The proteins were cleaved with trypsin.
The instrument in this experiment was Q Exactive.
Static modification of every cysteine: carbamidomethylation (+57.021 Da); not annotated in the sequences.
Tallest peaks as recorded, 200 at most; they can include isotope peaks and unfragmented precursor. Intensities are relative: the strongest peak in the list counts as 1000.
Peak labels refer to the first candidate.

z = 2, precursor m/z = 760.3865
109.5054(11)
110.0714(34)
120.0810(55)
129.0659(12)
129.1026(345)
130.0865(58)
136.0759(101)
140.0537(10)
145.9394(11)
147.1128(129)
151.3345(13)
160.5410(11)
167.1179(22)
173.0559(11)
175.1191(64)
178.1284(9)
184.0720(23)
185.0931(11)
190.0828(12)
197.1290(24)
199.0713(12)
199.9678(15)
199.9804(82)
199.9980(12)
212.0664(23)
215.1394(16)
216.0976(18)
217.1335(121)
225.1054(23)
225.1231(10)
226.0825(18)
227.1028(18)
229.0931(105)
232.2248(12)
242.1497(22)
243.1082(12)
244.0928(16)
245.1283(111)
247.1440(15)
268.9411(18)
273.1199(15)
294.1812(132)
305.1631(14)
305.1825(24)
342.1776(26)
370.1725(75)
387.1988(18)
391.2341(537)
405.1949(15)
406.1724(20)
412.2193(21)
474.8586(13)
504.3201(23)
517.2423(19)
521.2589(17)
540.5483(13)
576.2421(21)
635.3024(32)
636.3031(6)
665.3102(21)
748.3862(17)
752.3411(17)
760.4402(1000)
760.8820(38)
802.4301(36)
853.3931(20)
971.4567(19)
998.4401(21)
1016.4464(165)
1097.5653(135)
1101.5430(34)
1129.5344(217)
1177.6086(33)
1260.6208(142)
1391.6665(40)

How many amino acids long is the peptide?
Peptide length = 13 residues.

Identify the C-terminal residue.
K, that is, lysine.

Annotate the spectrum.
- y1, 147.1128
- y2, 294.1812
- y3, 391.2341
- y4, 504.3201
- y10, 1097.5653
- y11, 1260.6208
- y12, 1391.6665
- b6, 665.3102
- b7, 752.3411
- b8, 853.3931
- b9, 1016.4464
- b10, 1129.5344
- y1-H2O, 129.1026
- y1-NH3, 130.0865
- b3-H2O, 405.1949
- b9-H2O, 998.4401
- a10, 1101.5430
- int. QS, 216.0976
- int. PF-CO, 217.1335
- int. GGQ, 243.1082
- int. PF, 245.1283
- int. GQS, 273.1199
- int. YGGQ, 406.1724
- immonium F, 120.0810
- immonium Y, 136.0759

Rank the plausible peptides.
KMYGGQSTYIPFK
Estimated probability: 99%
Also possible: none

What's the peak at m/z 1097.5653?
The m/z 1097.5653 peak is y10, meaning the last 10 residues (GGQSTYIPFK), charge 1+.